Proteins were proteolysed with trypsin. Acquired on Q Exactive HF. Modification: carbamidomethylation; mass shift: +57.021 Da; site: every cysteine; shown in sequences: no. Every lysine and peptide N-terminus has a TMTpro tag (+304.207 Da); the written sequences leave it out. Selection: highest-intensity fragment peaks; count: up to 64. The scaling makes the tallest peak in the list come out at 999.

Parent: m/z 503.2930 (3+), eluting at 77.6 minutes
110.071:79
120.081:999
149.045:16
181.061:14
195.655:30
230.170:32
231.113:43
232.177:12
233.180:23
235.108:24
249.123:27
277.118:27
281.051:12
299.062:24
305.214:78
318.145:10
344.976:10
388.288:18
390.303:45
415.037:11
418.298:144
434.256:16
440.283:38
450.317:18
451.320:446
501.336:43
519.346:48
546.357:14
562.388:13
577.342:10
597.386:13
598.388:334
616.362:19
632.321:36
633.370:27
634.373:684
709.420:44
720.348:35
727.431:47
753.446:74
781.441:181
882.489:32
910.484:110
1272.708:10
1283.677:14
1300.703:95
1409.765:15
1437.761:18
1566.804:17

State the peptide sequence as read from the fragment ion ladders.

Precursor m/z 503.2930, charge 3+, neutral mass 1506.857 Da.

From the C-terminus, the y series, with water plus one proton (19.018) as its origin:
y1 451.320: +432.302 = K(+304.21)
y2 598.388: +147.068 = F
y3 727.431: +129.043 = E
From the final y ion to the whole peptide (MH+): 780.43 = an unresolved gap

Here is the b series, read from the N-terminus and starting from a proton (1.007):
b1 418.298: +417.291 = L/I with the terminal +304.21
b2 519.346: +101.048 = T
b3 634.373: +115.027 = D
b4 781.441: +147.068 = F
b5 910.484: +129.043 = E
From: last b ion; to: whole peptide (MH+ - H2O); difference: 579.37 = possibly F + K(+304.21)

The peptide in the match is ITDFEFK, at 1506.858 Da by calculation. The mass differences alone cannot distinguish L from I.

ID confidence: 0.99
Annotated peaks: imm(F) (120.081), internal-FE-CO (249.123), internal-FE (277.118), tag ion (305.214), a1 (390.303), b1 (418.298), y1 (451.320), b2-H2O (501.336), b2 (519.346), y2 (598.388), b3-H2O (616.362), b3 (634.373), y3-H2O (709.420), y3 (727.431), a4 (753.446), b4 (781.441), a5 (882.489), b5 (910.484)